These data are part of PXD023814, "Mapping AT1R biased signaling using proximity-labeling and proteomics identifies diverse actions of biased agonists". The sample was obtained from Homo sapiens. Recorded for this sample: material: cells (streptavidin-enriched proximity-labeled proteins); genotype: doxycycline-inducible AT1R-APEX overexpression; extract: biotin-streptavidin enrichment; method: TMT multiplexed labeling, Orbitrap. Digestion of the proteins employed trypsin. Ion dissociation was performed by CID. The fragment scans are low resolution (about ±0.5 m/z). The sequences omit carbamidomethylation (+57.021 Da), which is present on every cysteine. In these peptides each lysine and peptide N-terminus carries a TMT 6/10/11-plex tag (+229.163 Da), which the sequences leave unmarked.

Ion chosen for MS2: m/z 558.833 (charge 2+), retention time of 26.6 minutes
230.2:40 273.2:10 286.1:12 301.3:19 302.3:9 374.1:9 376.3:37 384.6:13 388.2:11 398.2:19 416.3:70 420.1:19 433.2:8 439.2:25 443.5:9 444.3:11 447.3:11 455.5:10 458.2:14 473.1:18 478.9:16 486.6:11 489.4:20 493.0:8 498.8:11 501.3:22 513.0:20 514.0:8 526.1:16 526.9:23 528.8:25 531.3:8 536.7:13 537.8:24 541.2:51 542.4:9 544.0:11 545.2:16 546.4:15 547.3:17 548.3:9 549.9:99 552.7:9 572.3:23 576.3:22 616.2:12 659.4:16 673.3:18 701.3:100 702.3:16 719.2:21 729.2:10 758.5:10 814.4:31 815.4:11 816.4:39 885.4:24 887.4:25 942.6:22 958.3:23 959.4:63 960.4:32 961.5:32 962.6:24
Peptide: ASLAEIAGR
Posterior probability: 99%
Chemical formula: C45[13C]4H86N13[15N]O15 | Calculated mass: 1115.6502 Da | Intensity explained: 39% | Order taken from the database: none
Fragment assignments:
  273.2 a1
  286.1 y3-NH3
  301.3 b1
  388.2 b2
  416.3 y4
  501.3 b3
  545.2 y5
  549.9 parent-H2O²⁺
  572.3 b4
  616.2 y6
  701.3 b5
  702.3 b5 iso1
  729.2 y7
  814.4 b6
  815.4 b6 iso1
  816.4 y8
  885.4 b7
  942.6 b8